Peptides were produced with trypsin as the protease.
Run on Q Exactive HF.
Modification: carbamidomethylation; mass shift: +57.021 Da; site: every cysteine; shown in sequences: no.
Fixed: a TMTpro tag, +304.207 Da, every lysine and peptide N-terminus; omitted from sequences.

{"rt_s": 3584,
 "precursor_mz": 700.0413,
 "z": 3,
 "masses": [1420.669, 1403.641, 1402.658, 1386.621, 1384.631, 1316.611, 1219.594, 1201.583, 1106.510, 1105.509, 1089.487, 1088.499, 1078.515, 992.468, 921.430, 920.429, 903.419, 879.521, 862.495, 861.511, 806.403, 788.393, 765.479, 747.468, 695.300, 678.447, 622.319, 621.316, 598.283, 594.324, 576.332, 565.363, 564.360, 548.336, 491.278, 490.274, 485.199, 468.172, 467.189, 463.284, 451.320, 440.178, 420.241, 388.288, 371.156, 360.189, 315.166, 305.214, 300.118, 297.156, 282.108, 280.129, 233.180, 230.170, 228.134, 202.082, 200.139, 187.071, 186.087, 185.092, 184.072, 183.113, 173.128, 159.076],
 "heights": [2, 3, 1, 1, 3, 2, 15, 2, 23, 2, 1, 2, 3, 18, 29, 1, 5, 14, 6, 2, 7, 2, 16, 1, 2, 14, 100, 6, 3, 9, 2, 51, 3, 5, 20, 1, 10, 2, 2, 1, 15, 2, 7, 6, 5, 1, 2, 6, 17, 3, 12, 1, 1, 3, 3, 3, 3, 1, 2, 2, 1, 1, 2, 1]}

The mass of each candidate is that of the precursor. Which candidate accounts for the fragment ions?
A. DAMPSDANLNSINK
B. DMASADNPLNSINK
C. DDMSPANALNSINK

Option: A; peptide: DAMPSDANLNSINK. Matched ions (b and y): 14 for A, 10 for B and 10 for C.

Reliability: near certain, 99%
Fragment ions: 159.076 [internal-DA-CO], 184.072 [internal-NS-H2O], 185.092 [internal-PS], 186.087 [internal-AN], 187.071 [internal-DA], 200.139 [internal-NL-CO], 202.082 [internal-NS], 228.134 [internal-NL], 282.108 [internal-PSD-H2O], 297.156 [internal-LNS-H2O], 300.118 [internal-PSD], 305.214 [whole tag], 315.166 [internal-LNS], 371.156 [internal-PSDA], 420.241 [b1], 451.320 [y1], 463.284 [a2], 485.199 [internal-PSDAN], 491.278 [b2], 548.336 [y2-NH3], 565.363 [y2], 594.324 [a3], 598.283 [internal-PSDANL], 622.319 [b3], 678.447 [y3], 747.468 [y4-H2O], 765.479 [y4], 788.393 [b5-H2O], 806.403 [b5], 861.511 [y5-H2O], 862.495 [y5-NH3], 879.521 [y5], 903.419 [b6-H2O], 921.430 [b6], 992.468 [b7], 1078.515 [a8], 1088.499 [b8-H2O], 1089.487 [b8-NH3], 1106.510 [b8], 1201.583 [b9-H2O], 1219.594 [b9], 1316.611 [b10-NH3], 1402.658 [b11-H2O], 1403.641 [b11-NH3], 1420.669 [b11]